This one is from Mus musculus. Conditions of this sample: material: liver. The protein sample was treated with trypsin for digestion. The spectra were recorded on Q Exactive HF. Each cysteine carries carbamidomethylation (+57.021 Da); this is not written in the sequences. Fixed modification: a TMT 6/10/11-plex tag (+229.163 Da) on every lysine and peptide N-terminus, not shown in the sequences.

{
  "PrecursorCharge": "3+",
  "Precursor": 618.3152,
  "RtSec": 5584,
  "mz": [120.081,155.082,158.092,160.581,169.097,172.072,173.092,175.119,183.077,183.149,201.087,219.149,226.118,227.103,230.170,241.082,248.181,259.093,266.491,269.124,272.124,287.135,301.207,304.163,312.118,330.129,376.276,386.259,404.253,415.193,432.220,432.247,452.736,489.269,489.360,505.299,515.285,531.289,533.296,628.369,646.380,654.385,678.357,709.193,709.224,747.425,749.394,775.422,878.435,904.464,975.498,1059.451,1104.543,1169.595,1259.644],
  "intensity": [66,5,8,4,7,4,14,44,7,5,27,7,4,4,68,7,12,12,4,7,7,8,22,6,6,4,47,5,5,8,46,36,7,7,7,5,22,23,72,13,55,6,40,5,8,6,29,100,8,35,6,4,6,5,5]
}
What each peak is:
- 120.081: imm(F)
- 158.092: y1-NH3
- 173.092: int(EA-CO)
- 175.119: y1
- 183.077: int(EA-H2O)
- 201.087: int(EA)
- 230.170: whole tag
- 241.082: int(EE-H2O)
- 259.093: int(EE)
- 272.124: int(AEA)
- 287.135: y2-NH3
- 301.207: b1
- 304.163: y2
- 312.118: int(EEA-H2O)
- 330.129: int(EEA)
- 404.253: a2
- 415.193: y4-NH3
- 432.220: y4
- 432.247: b2
- 505.299: a3
- 515.285: b3-H2O
- 531.289: y5
- 533.296: b3
- 628.369: b4-H2O
- 646.380: b4
- 678.357: y6
- 747.425: a5
- 749.394: y7
- 775.422: b5
- 878.435: y8
- 904.464: b6
- 975.498: b7
- 1104.543: b8
Leading candidate: AMTLEEAEAFVGAER
Chance of being right: 99%
PTMs: only the fixed ones
Formula: C77[13C]4H130N19[15N]O27S
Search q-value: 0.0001
Precursor neutral mass: 1851.924 Da
Order not fixed by the main ion series: G12-A13